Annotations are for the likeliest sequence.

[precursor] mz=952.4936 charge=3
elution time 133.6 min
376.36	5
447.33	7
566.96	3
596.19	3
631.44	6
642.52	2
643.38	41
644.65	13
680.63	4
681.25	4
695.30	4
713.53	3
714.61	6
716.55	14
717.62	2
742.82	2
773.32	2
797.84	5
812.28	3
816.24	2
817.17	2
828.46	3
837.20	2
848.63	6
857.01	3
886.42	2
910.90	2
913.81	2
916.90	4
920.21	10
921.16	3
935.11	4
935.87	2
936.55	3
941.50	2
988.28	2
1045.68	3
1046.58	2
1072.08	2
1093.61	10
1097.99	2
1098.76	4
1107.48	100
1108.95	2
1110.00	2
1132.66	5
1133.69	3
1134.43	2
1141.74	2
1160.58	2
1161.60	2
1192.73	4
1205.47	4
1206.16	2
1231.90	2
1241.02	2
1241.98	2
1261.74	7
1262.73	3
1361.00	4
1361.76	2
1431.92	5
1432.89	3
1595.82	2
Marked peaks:
ion	m/z
y1 +K[TMT6plex]	376.36
y2 +A	447.33
y4 +PV	643.38
y5 +A	714.61
y6 +N	828.46
y8 +GC[Carbamidomethyl]	1045.68
y9 +D	1160.58
b7	920.21
b9 +LV	1132.66
b11 +EV	1361.00
b12 +A	1431.92
b12^2+	716.55
b14^2+ +YT	848.63
b19^2+	1107.48
b7 isotope	921.16
y8 isotope	1046.58
b9 isotope	1133.69
y9 isotope	1161.60
b12 isotope	1432.89
Proposed peptides: {"[TMT6plex]-AAQ[Deamidated]TGNFLVEVAYTDGC[Carbamidomethyl]NAPVAK[TMT6plex]": "45%", "[TMT6plex]-AAQTGN[Deamidated]FLVEVAYTDGC[Carbamidomethyl]NAPVAK[TMT6plex]": "45%"}
The doubt is over which residue is modified.
Protein: Membrane-associated protein (PAPYR_1043, A0ABQ8UVC9)
Species: Paratrimastix pyriformis
Precursor neutral mass: 2854.459 Da

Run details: The biological source of the sample is Paratrimastix pyriformis. Cleavage enzyme: trypsin. The fragmentation method was CID, and the measurements were made on Orbitrap Fusion. Expect fragment mass errors of up to 0.5 m/z.